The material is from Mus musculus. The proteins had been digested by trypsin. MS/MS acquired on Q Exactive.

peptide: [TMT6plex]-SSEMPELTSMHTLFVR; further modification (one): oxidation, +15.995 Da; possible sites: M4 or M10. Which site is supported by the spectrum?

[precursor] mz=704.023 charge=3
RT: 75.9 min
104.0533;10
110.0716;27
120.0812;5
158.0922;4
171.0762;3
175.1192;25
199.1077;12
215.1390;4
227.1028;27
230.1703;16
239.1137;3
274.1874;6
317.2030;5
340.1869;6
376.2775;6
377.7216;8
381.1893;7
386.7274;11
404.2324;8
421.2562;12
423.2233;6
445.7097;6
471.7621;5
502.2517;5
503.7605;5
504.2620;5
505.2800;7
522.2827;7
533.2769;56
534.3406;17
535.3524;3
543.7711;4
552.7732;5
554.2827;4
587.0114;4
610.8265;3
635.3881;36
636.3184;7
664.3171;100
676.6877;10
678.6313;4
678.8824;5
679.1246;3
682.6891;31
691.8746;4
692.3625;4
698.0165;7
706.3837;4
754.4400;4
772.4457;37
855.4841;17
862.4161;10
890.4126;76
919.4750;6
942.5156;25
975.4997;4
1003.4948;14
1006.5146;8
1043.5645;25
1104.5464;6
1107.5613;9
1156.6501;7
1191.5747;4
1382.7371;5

The answer is M10, corresponding to [TMT6plex]-SSEMPELTSM[Oxidation]HTLFVR. Fits M10, not M4: b4 at 664.3171, b6 at 890.4126 and b7 at 1003.4948.

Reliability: confident
Labelled peaks:
imm(M): 104.0533
imm(H): 110.0716
imm(F): 120.0812
y1-17: 158.0922
y1: 175.1192
int PE-28: 199.1077
int LT: 215.1390
int PE: 227.1028
intact tag: 230.1703
int HT: 239.1137
y2: 274.1874
b1: 317.2030
int PEL: 340.1869
y6-18^2: 377.7216
y6^2: 386.7274
b2: 404.2324
y3: 421.2562
y8-64^2: 471.7621
y8^2: 503.7605
y8^2 iso1: 504.2620
a3: 505.2800
y9-64^2: 522.2827
b3: 533.2769
y4: 534.3406
y9^2: 554.2827
y10^2: 610.8265
y5: 635.3881
a4: 636.3184
b4: 664.3171
p-64^3: 682.6891
p-18^3: 698.0165
y6-18: 754.4400
y6: 772.4457
y7-64: 855.4841
a6: 862.4161
b6: 890.4126
y7: 919.4750
y8-64: 942.5156
a7: 975.4997
b7: 1003.4948
y8: 1006.5146
y9-64: 1043.5645
b8: 1104.5464
y9: 1107.5613
y10-64: 1156.6501
b9: 1191.5747
y12-64: 1382.7371